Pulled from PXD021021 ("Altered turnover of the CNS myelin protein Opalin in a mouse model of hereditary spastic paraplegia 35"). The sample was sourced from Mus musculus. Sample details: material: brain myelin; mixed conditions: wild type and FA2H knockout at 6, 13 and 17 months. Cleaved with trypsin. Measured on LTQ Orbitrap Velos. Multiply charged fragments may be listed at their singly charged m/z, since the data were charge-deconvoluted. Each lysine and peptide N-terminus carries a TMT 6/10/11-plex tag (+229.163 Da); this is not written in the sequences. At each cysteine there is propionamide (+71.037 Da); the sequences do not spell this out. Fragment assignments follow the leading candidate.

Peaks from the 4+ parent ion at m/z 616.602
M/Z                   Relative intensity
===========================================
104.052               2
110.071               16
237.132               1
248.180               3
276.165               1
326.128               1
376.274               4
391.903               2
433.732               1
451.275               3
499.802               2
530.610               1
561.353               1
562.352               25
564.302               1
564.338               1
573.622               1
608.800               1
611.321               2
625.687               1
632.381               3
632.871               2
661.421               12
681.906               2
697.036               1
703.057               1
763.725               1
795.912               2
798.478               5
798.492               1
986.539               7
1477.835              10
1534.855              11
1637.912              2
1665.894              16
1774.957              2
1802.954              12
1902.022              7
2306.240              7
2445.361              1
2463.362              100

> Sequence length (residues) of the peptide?
Peptide length = 16 residues.

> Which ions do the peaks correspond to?
104.052  Imm-M
110.071  Imm-H
237.132  int(HV)
326.128  int(GMH)
376.274  y1
451.275  b4^2+
499.802  b5^2+
562.352  y2
661.421  y3
681.906  b9^2+
798.478  y4
986.539  y6
1477.835  b10
1534.855  b11
1665.894  b12
1774.957  a13
1802.954  b13
1902.022  b14
2463.362  precursor

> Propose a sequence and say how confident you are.
QKEGPPPAVDGMHVWK (very strong, 99%)

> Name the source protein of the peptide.
Prenylcysteine oxidase 1 (Pcyox1, Q9CQF9), residues 391 to 406.